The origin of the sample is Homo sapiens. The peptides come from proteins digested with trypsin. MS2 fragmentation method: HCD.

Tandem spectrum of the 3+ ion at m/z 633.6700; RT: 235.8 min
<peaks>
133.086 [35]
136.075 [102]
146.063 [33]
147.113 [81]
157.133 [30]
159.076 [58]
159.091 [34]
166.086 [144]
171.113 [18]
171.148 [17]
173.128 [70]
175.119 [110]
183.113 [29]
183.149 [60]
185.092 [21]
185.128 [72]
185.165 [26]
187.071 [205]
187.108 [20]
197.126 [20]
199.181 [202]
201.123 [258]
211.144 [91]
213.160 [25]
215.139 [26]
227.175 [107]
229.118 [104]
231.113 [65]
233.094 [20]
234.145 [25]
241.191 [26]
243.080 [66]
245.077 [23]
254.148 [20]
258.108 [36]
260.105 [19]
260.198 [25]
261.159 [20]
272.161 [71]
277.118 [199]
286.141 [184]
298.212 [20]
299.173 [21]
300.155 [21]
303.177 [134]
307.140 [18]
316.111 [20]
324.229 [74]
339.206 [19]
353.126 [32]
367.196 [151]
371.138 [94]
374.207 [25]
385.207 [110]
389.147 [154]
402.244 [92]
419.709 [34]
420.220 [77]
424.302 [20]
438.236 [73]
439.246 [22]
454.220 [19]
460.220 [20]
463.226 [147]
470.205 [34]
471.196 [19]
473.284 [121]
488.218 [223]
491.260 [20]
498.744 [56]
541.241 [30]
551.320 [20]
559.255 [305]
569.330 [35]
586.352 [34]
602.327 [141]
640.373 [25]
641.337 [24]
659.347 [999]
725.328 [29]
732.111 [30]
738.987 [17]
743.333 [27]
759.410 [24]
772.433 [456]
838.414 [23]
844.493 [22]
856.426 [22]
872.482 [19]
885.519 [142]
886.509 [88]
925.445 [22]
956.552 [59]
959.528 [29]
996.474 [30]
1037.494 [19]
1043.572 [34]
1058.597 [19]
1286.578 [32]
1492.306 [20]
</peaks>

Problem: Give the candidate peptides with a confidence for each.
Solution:
1) [+42.0106]-MSQVAPSLSALIGEAVGAR, probability 0.99

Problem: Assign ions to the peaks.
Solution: {"a1": 146.063, "int AL-28": 157.133, "int SA": 159.076, "int VA": 171.113, "int SL-28": 173.128, "y1": 175.119, "int SL-18": 183.113, "int PS": 185.092, "int AL": 185.128, "int GE": 187.071, "int LI-28": 199.181, "int SL": 201.123, "int LI": 227.175, "a2": 233.094, "b2-18": 243.080, "int LSA-18": 254.148, "int GEA": 258.108, "int LSA": 272.161, "int ALI": 298.212, "int QVA": 299.173, "int IGE": 300.155, "y3": 303.177, "b3-18": 371.138, "int PSLS": 385.207, "b3": 389.147, "y4": 402.244, "a4": 460.220, "b4-18": 470.205, "b4-17": 471.196, "y5": 473.284, "b4": 488.218, "b5-18": 541.241, "b5": 559.255, "int PSLSAL": 569.330, "y6": 602.327, "y7-18": 641.337, "y7": 659.347, "b7-18": 725.328, "b7": 743.333, "y8": 772.433, "b8-18": 838.414, "b8": 856.426, "y9": 885.519, "b9-18": 925.445, "y10": 956.552, "b10-18": 996.474, "y11": 1043.572}

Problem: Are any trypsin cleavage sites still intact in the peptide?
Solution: None present.

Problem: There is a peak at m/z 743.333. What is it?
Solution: The peak at m/z 743.333 comes from b7, that is, the first 7 residues (MSQVAPS), charge 1+.

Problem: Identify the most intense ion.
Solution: m/z 659.347 corresponds to y7, i.e. the last 7 residues (GEAVGAR), charge 1+.

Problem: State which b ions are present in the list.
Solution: b3, b4, b5, b7 and b8.